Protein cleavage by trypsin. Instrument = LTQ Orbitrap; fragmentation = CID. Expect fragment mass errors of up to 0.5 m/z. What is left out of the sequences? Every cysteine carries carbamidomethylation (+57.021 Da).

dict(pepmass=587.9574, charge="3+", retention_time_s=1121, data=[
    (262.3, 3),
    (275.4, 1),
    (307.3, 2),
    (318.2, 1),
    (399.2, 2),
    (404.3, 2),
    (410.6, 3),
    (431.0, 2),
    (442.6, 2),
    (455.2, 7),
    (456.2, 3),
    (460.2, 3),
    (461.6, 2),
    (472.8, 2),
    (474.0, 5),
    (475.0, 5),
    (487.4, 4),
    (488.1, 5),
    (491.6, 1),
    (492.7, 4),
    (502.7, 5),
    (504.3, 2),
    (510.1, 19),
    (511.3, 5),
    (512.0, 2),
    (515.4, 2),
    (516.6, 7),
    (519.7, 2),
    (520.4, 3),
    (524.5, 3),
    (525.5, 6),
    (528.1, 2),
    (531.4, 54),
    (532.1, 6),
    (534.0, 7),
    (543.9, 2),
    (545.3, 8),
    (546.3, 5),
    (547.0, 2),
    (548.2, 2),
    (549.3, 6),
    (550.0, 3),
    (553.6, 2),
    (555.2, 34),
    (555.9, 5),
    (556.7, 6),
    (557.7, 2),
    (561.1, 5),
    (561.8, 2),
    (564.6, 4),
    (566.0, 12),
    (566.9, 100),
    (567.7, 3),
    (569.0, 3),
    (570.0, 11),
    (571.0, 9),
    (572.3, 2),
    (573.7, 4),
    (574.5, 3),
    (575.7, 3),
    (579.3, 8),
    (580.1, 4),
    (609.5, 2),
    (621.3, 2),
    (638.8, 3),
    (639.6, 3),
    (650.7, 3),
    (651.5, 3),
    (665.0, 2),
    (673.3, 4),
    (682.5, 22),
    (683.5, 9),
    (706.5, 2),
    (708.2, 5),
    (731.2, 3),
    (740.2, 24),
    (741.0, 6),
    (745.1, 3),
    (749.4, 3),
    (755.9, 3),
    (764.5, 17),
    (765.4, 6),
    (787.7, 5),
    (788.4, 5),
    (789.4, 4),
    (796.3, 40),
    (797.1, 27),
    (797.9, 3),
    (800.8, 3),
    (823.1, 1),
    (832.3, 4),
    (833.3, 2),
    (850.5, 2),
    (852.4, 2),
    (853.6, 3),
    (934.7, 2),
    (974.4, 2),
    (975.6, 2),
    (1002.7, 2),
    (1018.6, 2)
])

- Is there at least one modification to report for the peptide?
  Yes, it carries oxidation on M9 and oxidation on M11.

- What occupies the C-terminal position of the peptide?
  Arginine [R].

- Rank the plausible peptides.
  VALDSKYTM[Oxidation]KM[Oxidation]ESAR
Posterior probability: 0.99

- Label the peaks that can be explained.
  682.5 (y(11)^2) | 740.2 (y(12)^2) | 796.3 (y(13)^2) | 531.4 (y(13)^3) | 555.2 (y(14)^3) | 566.0 (y(9)-H2O^2)

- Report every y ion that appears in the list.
  y11, y12, y13 and y14.

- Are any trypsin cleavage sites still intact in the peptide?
  Missed sites: 2, after K6 and K10.

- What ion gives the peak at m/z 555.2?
  m/z 555.2: y(14)^3, the last 14 residues (ALDSKYTMKMESAR), charge 3+.

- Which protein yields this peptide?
  Aminopeptidase, putative (Tb10.61.1870, Q387N9), residues 264 to 278.